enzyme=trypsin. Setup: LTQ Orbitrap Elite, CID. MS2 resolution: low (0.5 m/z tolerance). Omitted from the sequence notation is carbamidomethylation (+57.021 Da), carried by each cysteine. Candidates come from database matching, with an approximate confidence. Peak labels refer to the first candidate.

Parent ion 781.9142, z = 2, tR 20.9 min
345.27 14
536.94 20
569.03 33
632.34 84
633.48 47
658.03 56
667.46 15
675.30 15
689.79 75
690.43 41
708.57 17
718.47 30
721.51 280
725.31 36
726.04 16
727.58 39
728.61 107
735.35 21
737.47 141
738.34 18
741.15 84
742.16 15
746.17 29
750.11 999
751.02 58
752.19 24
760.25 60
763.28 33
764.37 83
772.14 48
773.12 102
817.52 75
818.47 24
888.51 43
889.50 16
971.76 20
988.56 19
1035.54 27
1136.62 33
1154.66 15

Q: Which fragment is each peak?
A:
345.27  y(3)
569.03  y(11)²⁺
632.34  y(6)
675.30  b(6)
689.79  y(13)²⁺
718.47  a(7)
725.31  y(14)²⁺
773.12  precursor-H2O²⁺
817.52  y(8)
818.47  y(8)+i
888.51  y(9)
889.50  y(9)+i
988.56  b(10)
1035.54  y(10)
1136.62  y(11)

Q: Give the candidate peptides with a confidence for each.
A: IALETM(ox)AGKGTEIGR
Estimated probability: 99%

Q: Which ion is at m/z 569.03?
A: The ion observed at m/z 569.03 is y(11)²⁺. It represents the last 11 residues (TMAGKGTEIGR), charge 2+.

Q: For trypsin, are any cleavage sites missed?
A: Yes, 1; the enzyme did not cut after K9.

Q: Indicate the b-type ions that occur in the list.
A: b6 and b10.

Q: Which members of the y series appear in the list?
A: y3, y6, y8, y9, y10, y11, y13 and y14.